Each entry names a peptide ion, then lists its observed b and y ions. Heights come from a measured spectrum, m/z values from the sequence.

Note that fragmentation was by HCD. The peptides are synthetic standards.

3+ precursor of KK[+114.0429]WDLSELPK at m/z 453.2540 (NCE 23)
147.113	3	y1
244.166	20	y2
279.163	5	b3(2+)
287.166	16	y5(2+)
336.677	20	b4(2+)
343.708	12	y6(2+)
357.250	11	y3
371.240	2	b2
393.219	22	b5(2+)
401.221	2	y7(2+)
436.735	11	b6(2+)
486.292	23	y4
494.261	1	y8(2+)
501.256	4	b7(2+)
557.319	6	b3
557.798	3	b8(2+)
573.324	100	y5
606.325	1	b9(2+)
615.330	5	y9(2+)
672.346	37	b4
686.408	19	y6
785.430	11	b5
801.435	8	y7
987.515	1	y8
1001.505	2	b7

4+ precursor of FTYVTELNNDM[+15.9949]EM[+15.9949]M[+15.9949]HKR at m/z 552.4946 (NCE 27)
147.429	4	y3(3+)
175.119	20	y1
249.123	31	b2
303.214	4	y2
367.675	4	y5(2+)
412.187	16	b3
413.835	8	y9(3+)
432.197	8	y6(2+)
440.273	2	y3
451.850	6	y10(3+)
489.544	6	y11(3+)
505.714	25	y7(2+)
511.255	18	b4
563.228	41	y8(2+)
566.241	6	y13(3+)
587.308	4	y4
612.303	8	b5
620.249	65	y9(2+)
653.618	4	y15(3+)
677.271	100	y10(2+)
733.813	39	y11(2+)
741.345	24	b6
798.334	14	y12(2+)
848.858	45	y13(2+)
854.429	6	b7
898.392	8	y14(2+)

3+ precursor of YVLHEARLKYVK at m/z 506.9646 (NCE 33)
147.113	17	y1
246.181	7	y2
263.139	25	b2
376.223	2	b3
409.245	5	y3
439.285	5	y7(2+)
503.806	7	y8(2+)
555.825	22	b9(2+)
572.335	56	y9(2+)
628.877	100	y10(2+)
637.356	5	b10(2+)
642.325	2	b5
678.411	24	y11(2+)
686.890	7	b11(2+)
877.562	5	y7
1006.604	10	y8
1110.642	7	b9

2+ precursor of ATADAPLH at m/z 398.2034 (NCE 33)
156.077	100	y1
173.092	31	b2
269.161	10	y2
359.156	2	b4
366.214	57	y3
437.251	33	y4
552.278	29	y5
623.315	31	y6
724.362	3	y7

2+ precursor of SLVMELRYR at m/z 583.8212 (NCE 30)
175.119	44	y1
201.123	100	b2
300.192	49	b3
304.187	42	y4(2+)
338.182	17	y2
368.709	7	y5(2+)
431.232	4	b4
434.229	18	y6(2+)
483.763	48	y7(2+)
494.283	3	y3
540.305	20	y8(2+)
560.275	7	b5
607.367	20	y4
736.410	14	y5
829.460	18	b7
867.451	32	y6
966.519	17	y7
992.523	18	b8

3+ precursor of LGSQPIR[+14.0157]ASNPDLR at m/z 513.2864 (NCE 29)
171.113	12	b2
175.119	2	y1
250.645	2	y4(2+)
258.145	2	b3
288.203	48	y2
386.203	2	b4
471.759	2	y8(2+)
500.283	5	y4
528.301	3	y9(2+)
568.315	4	b11(2+)
576.828	100	y10(2+)
614.326	2	y5
640.857	11	y11(2+)
684.373	36	y12(2+)
712.884	95	y13(2+)
772.395	2	y7

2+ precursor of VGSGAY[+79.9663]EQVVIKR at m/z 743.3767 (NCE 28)
157.097	6	b2
175.119	26	y1
244.129	2	b3
301.151	2	b4
303.214	27	y2
372.188	6	b5
416.298	47	y3
515.366	48	y4
557.786	12	y8(2+)
593.305	17	y9(2+)
614.435	21	y5
615.217	9	b6
621.816	72	y10(2+)
656.321	26	b12(2+)
665.332	96	y11(2+)
693.842	100	y12(2+)
742.493	29	y6
744.260	5	b7
871.536	31	y7
872.319	12	b8
971.387	17	b9
1070.455	12	b10
1114.566	42	y8
1183.539	6	b11
1185.603	14	y9
1242.624	13	y10
1329.656	5	y11
1386.678	4	y12

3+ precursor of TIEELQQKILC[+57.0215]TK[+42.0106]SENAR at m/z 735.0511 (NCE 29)
175.119	9	y1
215.139	56	b2
246.156	2	y2
344.182	17	b3
360.199	11	y3
373.693	3	y6(2+)
424.217	7	y7(2+)
473.224	19	b4
485.764	2	b8(2+)
489.242	14	y4
504.232	9	y8(2+)
560.774	2	y9(2+)
576.274	50	y5
586.308	9	b5
681.364	16	y11(2+)
714.367	6	b6
745.393	18	y12(2+)
746.379	27	y6
809.422	22	y13(2+)
842.425	8	b7
847.427	37	y7
865.965	33	y14(2+)
922.477	3	b15(2+)
930.486	29	y15(2+)
970.520	7	b8
995.007	100	y16(2+)
1007.457	52	y8
1051.549	2	y17(2+)
1083.604	13	b9
1120.542	43	y9
1196.688	7	b10
1233.626	22	y10
1361.721	7	y11
1489.779	2	y12

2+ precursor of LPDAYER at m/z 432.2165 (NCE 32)
175.119	13	y1
211.144	3	b2
304.162	3	y2
326.171	1	b3
375.674	81	y6(2+)
467.225	12	y3
538.262	60	y4
653.289	100	y5
750.342	51	y6

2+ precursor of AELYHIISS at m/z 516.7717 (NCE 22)
106.050	23	y1
193.082	81	y2
201.087	47	b2
306.166	3	y3
314.171	8	b3
364.192	5	b6(2+)
416.732	9	y7(2+)
419.250	1	y4
420.734	9	b7(2+)
464.250	24	b8(2+)
481.253	2	y8(2+)
556.309	5	y5
614.293	8	b5
719.372	17	y6
727.377	36	b6
832.456	50	y7
840.461	100	b7
927.493	25	b8
961.499	3	y8